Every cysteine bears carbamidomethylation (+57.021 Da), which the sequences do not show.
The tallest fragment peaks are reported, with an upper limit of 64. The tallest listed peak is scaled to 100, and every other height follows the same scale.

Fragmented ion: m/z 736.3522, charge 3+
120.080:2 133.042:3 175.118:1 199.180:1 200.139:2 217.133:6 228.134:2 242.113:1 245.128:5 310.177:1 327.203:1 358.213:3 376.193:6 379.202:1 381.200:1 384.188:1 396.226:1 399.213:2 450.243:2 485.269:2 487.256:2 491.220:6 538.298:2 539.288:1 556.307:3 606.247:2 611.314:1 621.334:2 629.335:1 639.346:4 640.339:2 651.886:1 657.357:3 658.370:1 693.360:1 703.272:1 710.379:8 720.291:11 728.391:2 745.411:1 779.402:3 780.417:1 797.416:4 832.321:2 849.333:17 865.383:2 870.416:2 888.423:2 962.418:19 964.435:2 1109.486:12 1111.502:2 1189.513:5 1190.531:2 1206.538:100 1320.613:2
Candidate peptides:
1. QVVSAATACIPFLENDDSNR, secure, 99%
Molecular formula: C92H147N27O34S
Mass error: +1.1 ppm
Intensity explained: 85%
Source protein: DNA-directed RNA polymerase subunit beta (rpoB, Q932F8)
Species: Staphylococcus aureus
Stretches of unproven order: Q1-V2, S4-A5, S18-N19
Matched peaks: 120.080 [imm F] | 133.042 [imm C(cam)] | 175.118 [y(1)] | 200.139 [a(2)] | 217.133 [PF-CO internal] | 228.134 [b(2)] | 245.128 [PF internal] | 310.177 [b(3)-NH3] | 327.203 [b(3)] | 358.213 [IPF internal] | 376.193 [y(3)] | 396.226 [b(4)-H2O] | 485.269 [b(5)] | 487.256 [PFLE internal] | 491.220 [y(4)] | 538.298 [b(6)-H2O] | 556.307 [b(6)] | 606.247 [y(5)] | 639.346 [b(7)-H2O] | 657.357 [b(7)] | 710.379 [b(8)-H2O] | 720.291 [y(6)] | 728.391 [b(8)] | 849.333 [y(7)] | 870.416 [b(9)-H2O] | 888.423 [b(9)] | 962.418 [y(8)] | 1109.486 [y(9)] | 1189.513 [y(10)-NH3] | 1206.538 [y(10)]

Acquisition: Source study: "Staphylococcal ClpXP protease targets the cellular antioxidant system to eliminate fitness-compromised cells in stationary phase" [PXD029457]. Source species: Staphylococcus aureus. The protease used was trypsin. Data were collected on Orbitrap Fusion Lumos.